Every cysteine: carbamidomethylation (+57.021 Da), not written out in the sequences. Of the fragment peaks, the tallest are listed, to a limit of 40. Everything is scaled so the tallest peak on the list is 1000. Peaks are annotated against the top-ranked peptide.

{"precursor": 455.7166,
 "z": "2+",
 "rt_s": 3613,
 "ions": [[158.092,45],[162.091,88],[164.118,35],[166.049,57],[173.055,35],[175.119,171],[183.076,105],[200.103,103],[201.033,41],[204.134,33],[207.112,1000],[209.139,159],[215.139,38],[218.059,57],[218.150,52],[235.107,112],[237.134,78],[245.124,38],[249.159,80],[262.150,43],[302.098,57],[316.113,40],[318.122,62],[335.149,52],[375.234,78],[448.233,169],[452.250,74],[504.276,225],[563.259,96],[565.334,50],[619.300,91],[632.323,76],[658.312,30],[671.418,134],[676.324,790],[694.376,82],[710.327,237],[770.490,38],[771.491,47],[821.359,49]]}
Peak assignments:
- 175.119: y1 +R
- 262.150: y2 +S
- 375.234: y3 +L
- 504.276: y4 +E
- 619.300: y5 +D
- 676.324: y6 +G
- 235.107: b2 +SF
- 158.092: y1-NH3
- 245.124: y2-NH3
- 658.312: y6-H2O
- 207.112: a2
- 173.055: int GD
- 302.098: int GDE
Peptide call: SFGDELSR 99%
Calculated monoisotopic mass: 909.4192 Da; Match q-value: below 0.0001; Source protein: Amidase, hydantoinase/carbamoylase family (SPO1781, Q5LSI7); Residues: 166-173; Precursor neutral mass: 909.419 Da; Residues whose order the peaks leave open: S1-F2

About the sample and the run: The study covers Alteromonas macleodii and Ruegeria pomeroyi DSS-3. Recorded for this sample: strain: DSS-3; material: cells; medium: acetate. Proteolysis was carried out with trypsin. For these measurements the instrument was Orbitrap Fusion.